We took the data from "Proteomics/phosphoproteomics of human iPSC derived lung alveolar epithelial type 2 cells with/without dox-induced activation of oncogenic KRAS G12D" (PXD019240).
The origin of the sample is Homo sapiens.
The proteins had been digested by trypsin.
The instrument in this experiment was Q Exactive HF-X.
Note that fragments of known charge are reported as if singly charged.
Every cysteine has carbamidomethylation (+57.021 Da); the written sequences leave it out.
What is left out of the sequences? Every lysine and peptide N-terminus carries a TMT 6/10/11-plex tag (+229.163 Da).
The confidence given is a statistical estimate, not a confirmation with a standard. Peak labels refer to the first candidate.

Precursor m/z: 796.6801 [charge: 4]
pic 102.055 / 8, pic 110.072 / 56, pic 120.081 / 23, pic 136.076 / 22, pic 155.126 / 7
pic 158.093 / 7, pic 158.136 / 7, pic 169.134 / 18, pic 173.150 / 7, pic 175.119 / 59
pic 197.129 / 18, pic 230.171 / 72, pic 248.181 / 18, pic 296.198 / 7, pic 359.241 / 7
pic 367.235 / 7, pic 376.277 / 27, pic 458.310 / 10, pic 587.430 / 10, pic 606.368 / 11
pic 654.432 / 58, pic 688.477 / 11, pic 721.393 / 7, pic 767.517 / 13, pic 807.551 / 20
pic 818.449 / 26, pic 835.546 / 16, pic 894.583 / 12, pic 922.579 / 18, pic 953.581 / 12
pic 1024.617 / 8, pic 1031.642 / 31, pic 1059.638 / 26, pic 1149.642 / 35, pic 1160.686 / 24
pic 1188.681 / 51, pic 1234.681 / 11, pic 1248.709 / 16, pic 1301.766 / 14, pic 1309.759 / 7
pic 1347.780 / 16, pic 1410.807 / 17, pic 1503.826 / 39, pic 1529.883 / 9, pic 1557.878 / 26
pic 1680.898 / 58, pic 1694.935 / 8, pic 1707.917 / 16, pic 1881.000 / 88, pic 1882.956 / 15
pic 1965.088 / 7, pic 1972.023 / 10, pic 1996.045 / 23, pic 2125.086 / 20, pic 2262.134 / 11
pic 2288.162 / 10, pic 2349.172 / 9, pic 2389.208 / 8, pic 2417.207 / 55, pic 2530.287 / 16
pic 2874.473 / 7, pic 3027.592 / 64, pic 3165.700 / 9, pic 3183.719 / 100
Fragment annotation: 102.055 (imm(E)), 110.072 (imm(H)), 120.081 (imm(F)), 158.093 (y1-NH3+), 169.134 (internal PV-CO), 175.119 (y1+), 197.129 (internal PV), 230.171 (intact tag), 296.198 (internal PVV), 359.241 (y3+), 367.235 (internal PVVA), 458.310 (y4+), 587.430 (b1+), 654.432 (y6+), 688.477 (b2+), 767.517 (y7+), 807.551 (a3+), 835.546 (b3+), 894.583 (a4+), 922.579 (b4+), 953.581 (y9+), 1024.617 (y10+), 1031.642 (a5+), 1059.638 (b5+), 1160.686 (a6+), 1188.681 (b6+), 1301.766 (b7+), 1503.826 (b9+), 1680.898 (y16+), 1707.917 (b11+), 1882.956 (y18+), 1972.023 (b13+), 1996.045 (y19+), 2125.086 (y20+), 2262.134 (y21+), 2288.162 (b17+), 2349.172 (y22+), 2389.208 (a18+), 2417.207 (b18+), 2530.287 (b19+), 3183.719 (prec+)
Suggested sequence: KTFSHELSDFGLESTAGEIPVVAIR plus a sodium ion in place of a proton (+21.982 Da), site not determined, very likely